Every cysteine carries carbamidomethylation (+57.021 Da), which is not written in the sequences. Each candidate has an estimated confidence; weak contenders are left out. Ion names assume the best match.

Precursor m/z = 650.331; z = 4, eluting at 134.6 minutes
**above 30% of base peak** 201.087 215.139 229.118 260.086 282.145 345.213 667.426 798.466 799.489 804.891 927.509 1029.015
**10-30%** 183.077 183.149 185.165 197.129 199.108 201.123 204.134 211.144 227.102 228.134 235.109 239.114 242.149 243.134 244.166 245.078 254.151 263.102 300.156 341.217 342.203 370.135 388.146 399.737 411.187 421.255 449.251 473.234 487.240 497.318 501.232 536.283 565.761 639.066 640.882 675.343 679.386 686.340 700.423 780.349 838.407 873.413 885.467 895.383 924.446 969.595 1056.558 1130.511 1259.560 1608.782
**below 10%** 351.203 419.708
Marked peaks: b2-H2O (183.077), b2 (201.087), y2 (244.166), b3-H2O (282.145), b3 (300.156), y3 (341.217), internal VEL (342.203), y7 2+ (399.737), b4-H2O (411.187), internal PLTH (449.251), y4 (497.318), y6 (667.426), internal PLTHPE (675.343), y17 3+ (686.340), y7 (798.466), y13 2+ (804.891), y14 2+ (873.413), y8 (927.509), y17 2+ (1029.015), y9 (1056.558), y13 (1608.782)
Peptide call: EAVELPLTHPEYYEEMGIRPPK (0.99)
Modifications: none
Chemical formula: C118H180N28O36S
Calculated monoisotopic mass: 2597.2836 Da
Explained intensity: 37%
Protein match: Probable 26S proteasome regulatory subunit 4 (rpt-2, O16368)
Protein positions: 202-223
Organism: Caenorhabditis elegans
Order taken from the database: E1-A2, E4-L5, P6-T8, P10-Y13, G17-I18, P21-K22

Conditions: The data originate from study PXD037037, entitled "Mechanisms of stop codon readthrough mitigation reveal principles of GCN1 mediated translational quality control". The study's record names Caenorhabditis elegans and Homo sapiens. The proteins underwent trypsin digestion. Fragmentation was carried out by HCD, with Q Exactive HF as the instrument.